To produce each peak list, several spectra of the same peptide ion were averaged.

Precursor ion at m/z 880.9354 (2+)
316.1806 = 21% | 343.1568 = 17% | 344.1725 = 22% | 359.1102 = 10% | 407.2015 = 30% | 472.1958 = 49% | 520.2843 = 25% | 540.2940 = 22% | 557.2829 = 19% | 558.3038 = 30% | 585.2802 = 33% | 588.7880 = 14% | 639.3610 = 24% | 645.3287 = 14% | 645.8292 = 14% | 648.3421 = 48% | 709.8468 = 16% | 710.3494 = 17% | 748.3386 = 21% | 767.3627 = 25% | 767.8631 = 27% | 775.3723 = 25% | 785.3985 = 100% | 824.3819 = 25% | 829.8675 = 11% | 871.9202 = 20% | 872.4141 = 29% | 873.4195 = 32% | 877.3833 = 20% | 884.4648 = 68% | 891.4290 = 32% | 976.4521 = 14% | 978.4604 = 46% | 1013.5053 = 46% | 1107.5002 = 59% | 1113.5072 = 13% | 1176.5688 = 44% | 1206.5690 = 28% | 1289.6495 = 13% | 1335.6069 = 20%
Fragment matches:
* 407.2015 = y3+
* 520.2843 = y4+
* 648.3421 = y5+
* 785.3985 = y6+
* 884.4648 = y7+
* 1013.5053 = y8+
* 1176.5688 = y9+
* 588.7880 = y9++
* 1289.6495 = y10+
* 645.3287 = y10++
* 709.8468 = y11++
* 767.3627 = y12++
* 824.3819 = y13++
* 343.1568 = b3+
* 472.1958 = b4+
* 585.2802 = b5+
* 748.3386 = b6+
* 877.3833 = b7+
* 976.4521 = b8+
* 1113.5072 = b9+
* 557.2829 = a5+
* 871.9202 = parent-H2O++
* 872.4141 = parent-NH3++
* 359.1102 = int NDE
* 645.8292 = y10++ iso1
* 710.3494 = y11++ iso1
* 767.8631 = y12++ iso1
Best hit: LNDELYEVHQIMTR
Certainty: 99%
Modifications: none; Chemical formula: C76H121N21O25S; Calculated mass: 1759.8563 Da; Residues the ladder does not order: M12-R14

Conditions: The sample was taken from Zea mays. Fragmentation = CID.